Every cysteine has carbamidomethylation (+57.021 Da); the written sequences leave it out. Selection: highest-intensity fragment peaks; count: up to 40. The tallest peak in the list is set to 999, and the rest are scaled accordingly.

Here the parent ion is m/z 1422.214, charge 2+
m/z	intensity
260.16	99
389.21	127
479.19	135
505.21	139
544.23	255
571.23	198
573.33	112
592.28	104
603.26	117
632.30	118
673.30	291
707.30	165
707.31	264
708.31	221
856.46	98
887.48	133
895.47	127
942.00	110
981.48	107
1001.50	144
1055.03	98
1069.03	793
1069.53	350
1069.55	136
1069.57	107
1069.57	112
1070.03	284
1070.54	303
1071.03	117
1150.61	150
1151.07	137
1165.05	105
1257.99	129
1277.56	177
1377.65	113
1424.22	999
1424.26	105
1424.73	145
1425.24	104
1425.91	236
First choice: DLDSLYPGGPFDPLGLANDPDTLAELK - probable, 90%
Chemical formula: C128H195N29O44
Share of listed intensity explained: 27%
Bonds covered: 7 of 26
Order taken from the database: D1-L5, P7-D12, P13-N18, D19-T22, L23-A24, L26-K27
Identified fragments:
ion	m/z
y2	260.16
y3	389.21
b5	544.23
y5	573.33
b6	707.31
y9	1001.50
y21^2+	1069.03
y22^2+	1150.61
b12	1277.56

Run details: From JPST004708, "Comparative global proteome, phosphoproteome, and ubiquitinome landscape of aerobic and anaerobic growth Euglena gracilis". The sample derives from Euglena gracilis. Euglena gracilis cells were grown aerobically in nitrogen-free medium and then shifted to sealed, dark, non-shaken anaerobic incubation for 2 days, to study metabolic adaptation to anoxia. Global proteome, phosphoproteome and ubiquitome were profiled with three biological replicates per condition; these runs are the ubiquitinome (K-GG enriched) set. The sample: strain: NIES-48; material: cells; treatment: anaerobic (sealed, dark, no shaking, 2 days); medium: nitrogen-free modified Cramer-Myers medium pH 3.5; extract: K-epsilon-GG ubiquitin remnant peptide enrichment; method: timsTOF HT, 60 min gradient, DDA. Proteolysis: trypsin. The fragment scans are low resolution (about ±0.5 m/z).